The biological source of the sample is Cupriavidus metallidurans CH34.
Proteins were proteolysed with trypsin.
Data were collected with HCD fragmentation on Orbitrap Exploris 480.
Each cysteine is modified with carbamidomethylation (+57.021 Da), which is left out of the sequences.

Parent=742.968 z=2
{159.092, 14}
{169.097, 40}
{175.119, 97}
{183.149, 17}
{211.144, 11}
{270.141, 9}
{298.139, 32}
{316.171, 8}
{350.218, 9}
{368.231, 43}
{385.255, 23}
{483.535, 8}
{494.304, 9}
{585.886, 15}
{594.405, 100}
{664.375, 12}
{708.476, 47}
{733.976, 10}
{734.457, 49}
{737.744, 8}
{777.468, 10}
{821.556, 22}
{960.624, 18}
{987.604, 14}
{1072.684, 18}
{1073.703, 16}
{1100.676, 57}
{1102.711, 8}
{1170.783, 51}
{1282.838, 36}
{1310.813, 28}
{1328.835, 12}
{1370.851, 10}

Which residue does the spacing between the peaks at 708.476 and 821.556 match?
The gap equals 113.080 and corresponds to leucine or isoleucine (L/I), which has a residue mass of 113.084.

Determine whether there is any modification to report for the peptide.
Negative.

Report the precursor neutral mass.
From (m/z − 1.00728) × 2 we get 1483.921 Da.

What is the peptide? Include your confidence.
PAEPIRLPLLPLR, 99%

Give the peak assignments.
b2 = 169.097, y1 = 175.119, PI-CO internal = 183.149, PI internal = 211.144, a3 = 270.141, b3 = 298.139, y3-NH3 = 368.231, y3 = 385.255, b9 2+ = 494.304, y10-NH3 2+ = 585.886, y10 2+ = 594.405, b6 = 664.375, y6 = 708.476, precursor-H2O 2+ = 733.976, precursor-NH3 2+ = 734.457, b7 = 777.468, y7 = 821.556, y8-NH3 = 960.624, b9 = 987.604, a10 = 1072.684, y9-NH3 = 1073.703, b10 = 1100.676, y10-NH3 = 1170.783, b12 = 1310.813, y12-NH3 = 1370.851

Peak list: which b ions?
b2, b3, b6, b7, b9, b10 and b12.